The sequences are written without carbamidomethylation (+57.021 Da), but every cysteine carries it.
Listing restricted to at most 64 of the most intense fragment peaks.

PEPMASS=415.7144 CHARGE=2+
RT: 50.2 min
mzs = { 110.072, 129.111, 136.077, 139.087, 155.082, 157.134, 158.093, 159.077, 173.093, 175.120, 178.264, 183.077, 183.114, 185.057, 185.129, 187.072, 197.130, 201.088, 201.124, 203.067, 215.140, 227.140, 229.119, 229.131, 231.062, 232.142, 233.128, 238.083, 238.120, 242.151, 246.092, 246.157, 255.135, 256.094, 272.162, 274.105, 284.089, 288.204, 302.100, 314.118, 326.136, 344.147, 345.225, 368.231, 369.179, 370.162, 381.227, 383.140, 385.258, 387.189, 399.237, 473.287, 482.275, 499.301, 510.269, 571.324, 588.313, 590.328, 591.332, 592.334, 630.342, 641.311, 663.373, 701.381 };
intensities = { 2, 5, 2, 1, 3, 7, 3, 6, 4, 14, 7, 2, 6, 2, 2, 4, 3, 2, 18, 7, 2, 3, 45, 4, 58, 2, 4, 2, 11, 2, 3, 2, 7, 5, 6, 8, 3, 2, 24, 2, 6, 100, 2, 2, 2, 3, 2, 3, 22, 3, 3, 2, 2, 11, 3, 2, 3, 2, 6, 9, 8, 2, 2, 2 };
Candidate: EAMNPLR (0.99)
Formula: C34H59N11O11S | Precursor mass error: +3.2 ppm | Cleavages seen: 6 of 6 | Protein's organism: Rhizobium etli | Precursor neutral mass: 829.414 Da | Residues the ladder does not order: none
Marked peaks: 385.258 y3 | 175.120 y1 | 499.301 y4 | 630.342 y5 | 173.093 a2 | 158.093 y1-NH3 | 314.118 b3-H2O | 183.077 b2-H2O | 201.088 b2 | 288.204 y2 | 701.381 y6 | 368.231 y3-NH3 | 482.275 y4-NH3

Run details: This one is from Rhizobium etli CFN 42. Cells lysed in urea/CHAPS, reduced, alkylated with IAA, ethanol-precipitated, lysines chemically acetylated, trypsin-digested, SDC removed; nano-LC-MS/MS on Orbitrap, MaxQuant label-free identification. The protein sample was treated with trypsin for digestion. Fragmentation: HCD; instrument: LTQ.